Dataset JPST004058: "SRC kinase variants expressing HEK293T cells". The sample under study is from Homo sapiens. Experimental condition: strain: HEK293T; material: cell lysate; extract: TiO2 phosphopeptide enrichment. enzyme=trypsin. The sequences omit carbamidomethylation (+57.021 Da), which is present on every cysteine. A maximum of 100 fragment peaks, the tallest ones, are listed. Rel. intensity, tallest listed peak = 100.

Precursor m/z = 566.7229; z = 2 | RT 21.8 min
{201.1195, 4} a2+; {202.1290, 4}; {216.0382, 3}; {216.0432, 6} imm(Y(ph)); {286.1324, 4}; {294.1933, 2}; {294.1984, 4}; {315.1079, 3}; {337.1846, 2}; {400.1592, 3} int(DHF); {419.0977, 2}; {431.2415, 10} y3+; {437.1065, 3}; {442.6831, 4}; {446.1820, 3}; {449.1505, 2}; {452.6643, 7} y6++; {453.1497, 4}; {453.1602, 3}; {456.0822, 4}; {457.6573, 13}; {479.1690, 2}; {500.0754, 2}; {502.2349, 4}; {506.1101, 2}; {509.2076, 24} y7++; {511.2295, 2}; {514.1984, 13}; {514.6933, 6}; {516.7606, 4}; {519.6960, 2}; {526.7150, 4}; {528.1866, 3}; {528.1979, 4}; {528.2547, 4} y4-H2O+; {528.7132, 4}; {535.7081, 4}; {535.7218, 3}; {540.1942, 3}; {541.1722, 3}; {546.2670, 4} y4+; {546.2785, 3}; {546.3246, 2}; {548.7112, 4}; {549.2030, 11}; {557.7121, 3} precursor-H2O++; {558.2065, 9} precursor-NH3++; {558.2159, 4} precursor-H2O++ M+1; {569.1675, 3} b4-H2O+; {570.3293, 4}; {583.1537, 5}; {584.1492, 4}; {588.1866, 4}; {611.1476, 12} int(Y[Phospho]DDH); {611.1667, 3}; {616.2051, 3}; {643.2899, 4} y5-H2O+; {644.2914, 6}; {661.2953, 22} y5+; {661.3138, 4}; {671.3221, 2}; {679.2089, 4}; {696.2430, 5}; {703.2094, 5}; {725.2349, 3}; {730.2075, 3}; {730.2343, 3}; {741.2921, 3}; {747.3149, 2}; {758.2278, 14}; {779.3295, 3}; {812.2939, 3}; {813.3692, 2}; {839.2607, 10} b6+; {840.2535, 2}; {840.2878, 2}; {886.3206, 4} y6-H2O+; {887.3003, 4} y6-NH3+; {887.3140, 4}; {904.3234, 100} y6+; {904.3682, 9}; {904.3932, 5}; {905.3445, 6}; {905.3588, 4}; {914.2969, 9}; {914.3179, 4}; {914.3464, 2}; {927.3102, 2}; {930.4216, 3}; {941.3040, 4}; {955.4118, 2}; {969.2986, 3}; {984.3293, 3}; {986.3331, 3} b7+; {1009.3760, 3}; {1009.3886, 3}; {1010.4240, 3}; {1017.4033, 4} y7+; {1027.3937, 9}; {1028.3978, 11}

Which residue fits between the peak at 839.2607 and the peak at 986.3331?
Measured gap 147.0724 versus residue mass 147.0684: a match to phenylalanine (F).

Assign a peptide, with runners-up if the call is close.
{"DLY[Phospho]DDHFK": "99%"}

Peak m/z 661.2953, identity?
m/z 661.2953 represents y5+, namely the last 5 residues (DDHFK), charge 1+.

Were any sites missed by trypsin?
The peptide contains none.

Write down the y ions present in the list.
y3, y4, y5, y6 and y7.